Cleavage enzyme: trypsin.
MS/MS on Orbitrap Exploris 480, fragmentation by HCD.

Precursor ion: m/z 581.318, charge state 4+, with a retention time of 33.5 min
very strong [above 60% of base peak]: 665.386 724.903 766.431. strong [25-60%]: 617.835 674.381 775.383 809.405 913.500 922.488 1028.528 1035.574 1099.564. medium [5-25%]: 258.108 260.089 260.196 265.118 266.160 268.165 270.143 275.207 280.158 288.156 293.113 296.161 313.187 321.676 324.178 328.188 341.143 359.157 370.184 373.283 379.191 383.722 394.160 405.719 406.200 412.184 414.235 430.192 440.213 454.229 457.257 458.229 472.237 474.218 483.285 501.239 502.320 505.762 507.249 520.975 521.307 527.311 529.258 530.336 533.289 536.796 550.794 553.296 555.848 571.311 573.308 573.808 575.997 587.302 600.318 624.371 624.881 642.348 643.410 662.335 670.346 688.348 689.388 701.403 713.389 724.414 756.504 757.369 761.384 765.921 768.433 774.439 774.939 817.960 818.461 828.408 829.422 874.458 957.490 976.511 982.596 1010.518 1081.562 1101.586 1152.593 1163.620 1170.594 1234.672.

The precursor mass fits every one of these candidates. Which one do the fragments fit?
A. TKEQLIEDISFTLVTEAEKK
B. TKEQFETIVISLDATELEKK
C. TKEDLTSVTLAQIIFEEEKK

C, namely TKEDLTSVTLAQIIFEEEKK.

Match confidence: near certain, 99%
Annotated peaks:
  275.207 y2
  533.289 y4
  662.335 y5
  809.405 y6
  922.488 y7
  1035.574 y8
  1163.620 y9
  1234.672 y10
  617.835 y10²⁺
  674.381 y11²⁺
  724.903 y12²⁺
  774.439 y13²⁺
  817.960 y14²⁺
  474.218 b4
  587.302 b5
  688.348 b6
  775.383 b7
  874.458 b8
  573.308 y9-H2O²⁺
  573.808 y9-NH3²⁺
  765.921 y13-NH3²⁺
  670.346 b6-H2O
  757.369 b7-H2O
  379.191 b7-H2O²⁺
  957.490 b9-H2O
  571.311 b11-H2O²⁺
  270.143 int(TSV-H2O)
  288.156 int(TSV)
  313.187 int(LAQ)
  414.235 int(TLAQ)
  774.939 y13²⁺ iso1
  818.461 y14²⁺ iso1
Likely interfering peptide: VIDGSVAADFTYEIIK (3+, m/z 580.97): y2 260.196, b3 328.188, y3 373.283, b5 472.237, y4 502.320, b7 642.348, y5 665.386, y6 766.431, b9 828.408, y7 913.500, y8 1028.528, y9 1099.564